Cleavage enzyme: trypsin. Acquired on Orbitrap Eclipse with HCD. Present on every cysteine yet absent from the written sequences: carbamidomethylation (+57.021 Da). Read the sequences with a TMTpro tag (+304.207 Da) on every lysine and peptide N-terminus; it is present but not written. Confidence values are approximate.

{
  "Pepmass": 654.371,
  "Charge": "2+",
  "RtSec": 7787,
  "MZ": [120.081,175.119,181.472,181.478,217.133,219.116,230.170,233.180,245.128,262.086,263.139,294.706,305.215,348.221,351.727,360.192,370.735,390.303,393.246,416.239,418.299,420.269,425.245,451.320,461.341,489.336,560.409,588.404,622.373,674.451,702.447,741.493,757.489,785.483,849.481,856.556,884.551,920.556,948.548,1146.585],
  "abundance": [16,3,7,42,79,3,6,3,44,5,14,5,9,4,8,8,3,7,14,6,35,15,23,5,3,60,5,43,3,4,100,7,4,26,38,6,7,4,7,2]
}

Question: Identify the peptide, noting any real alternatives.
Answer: {"LAVNM(+15.99)VPFP": 0.99}

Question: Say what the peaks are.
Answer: 702.45 is b4; 489.34 is b2; 245.13 is y2-H2O; 588.40 is b3; 849.48 is b5; 418.30 is b1; 785.48 is b5-CH4SO; 120.08 is imm. F; 263.14 is y2; 305.22 is cleaved tag; 360.19 is y3; 884.55 is b6-CH4SO; 390.30 is a1; 948.55 is b6; 560.41 is a3; 262.09 is NM(+15.99) internal; 674.45 is a4; 920.56 is a6; 461.34 is a2; 622.37 is p-CH4SO++

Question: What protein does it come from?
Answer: Tubulin beta-3 chain (TUBB3, Q13509, Homo sapiens), residues 253 to 261 (not unique: other genes encoding it, 12).

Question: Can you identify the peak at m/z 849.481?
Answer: m/z 849.481 corresponds to b5, i.e. the first 5 residues (LAVNM), charge 1+.